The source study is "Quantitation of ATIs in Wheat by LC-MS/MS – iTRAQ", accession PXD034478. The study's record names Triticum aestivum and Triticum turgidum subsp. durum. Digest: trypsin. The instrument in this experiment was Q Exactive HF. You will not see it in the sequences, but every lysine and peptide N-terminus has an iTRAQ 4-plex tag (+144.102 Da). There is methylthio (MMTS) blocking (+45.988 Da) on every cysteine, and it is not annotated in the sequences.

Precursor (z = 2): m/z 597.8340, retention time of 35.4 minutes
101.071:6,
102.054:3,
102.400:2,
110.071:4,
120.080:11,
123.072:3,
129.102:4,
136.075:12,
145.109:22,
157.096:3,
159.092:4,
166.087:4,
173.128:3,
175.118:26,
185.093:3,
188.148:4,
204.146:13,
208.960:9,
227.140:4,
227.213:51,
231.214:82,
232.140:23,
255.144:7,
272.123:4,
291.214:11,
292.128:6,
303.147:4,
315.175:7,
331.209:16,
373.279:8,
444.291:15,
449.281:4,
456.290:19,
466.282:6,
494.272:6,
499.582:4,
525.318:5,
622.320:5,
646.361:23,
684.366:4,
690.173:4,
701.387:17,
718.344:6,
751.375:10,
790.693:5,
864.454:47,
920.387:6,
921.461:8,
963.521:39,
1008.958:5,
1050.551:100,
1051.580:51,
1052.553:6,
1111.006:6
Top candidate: SVYQELGVR
Probability correct: 99%
Other candidates: none
Calculated monoisotopic mass: 1193.6526 Da | Precursor error: +0.7 ppm | Explained intensity: 36% | Bond coverage: 7 of 8 | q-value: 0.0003 | Measured neutral mass: 1193.653 Da | Order taken from the database: G7-V8
Assigned peaks: 864.454 b6 | 963.521 y8 | 175.118 y1 | 232.140 b1 | 145.109 whole tag | 701.387 y6 | 331.209 b2 | 444.291 y4 | 204.146 a1 | 136.075 imm Y | 751.375 b5 | 101.071 imm Q | 494.272 b3 | 466.282 a3 | 622.320 b4 | 684.366 y6-NH3 | 102.054 imm E